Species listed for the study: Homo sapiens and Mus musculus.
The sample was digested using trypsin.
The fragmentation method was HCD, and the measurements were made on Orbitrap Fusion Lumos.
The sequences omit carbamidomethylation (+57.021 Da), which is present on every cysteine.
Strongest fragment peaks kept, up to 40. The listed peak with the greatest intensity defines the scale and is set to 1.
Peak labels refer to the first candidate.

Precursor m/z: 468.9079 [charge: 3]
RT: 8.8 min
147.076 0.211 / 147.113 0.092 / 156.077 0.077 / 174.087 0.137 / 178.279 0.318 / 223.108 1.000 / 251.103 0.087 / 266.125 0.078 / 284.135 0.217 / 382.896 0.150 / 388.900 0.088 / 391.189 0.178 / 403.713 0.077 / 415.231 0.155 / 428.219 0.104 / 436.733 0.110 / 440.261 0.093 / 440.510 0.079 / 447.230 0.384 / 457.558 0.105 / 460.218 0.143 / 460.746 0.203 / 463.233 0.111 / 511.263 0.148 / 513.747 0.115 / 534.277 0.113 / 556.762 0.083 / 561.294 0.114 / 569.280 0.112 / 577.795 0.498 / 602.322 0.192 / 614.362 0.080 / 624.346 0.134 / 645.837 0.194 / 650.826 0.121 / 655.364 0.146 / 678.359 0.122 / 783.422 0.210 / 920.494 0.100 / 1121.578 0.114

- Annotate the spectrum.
  147.076 -> y_1 +Q; 284.135 -> y_2 +H; 511.263 -> y_4 +VQ; 624.346 -> y_5 +L; 602.322 -> y_10(2+); 645.837 -> y_11(2+) +S; 391.189 -> b_7(2+); 1121.578 -> b_10 +LVQ; 561.294 -> b_10(2+); 266.125 -> y_2-H2O; 174.087 -> a_2; 463.233 -> p-NH3(3+)

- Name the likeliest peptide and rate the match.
  NSSQRAHLVQHQ
Reliability: confident, 99%
Other contenders: none close

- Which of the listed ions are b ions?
  b7 and b10.

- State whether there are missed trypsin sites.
  1 skipped, after R5.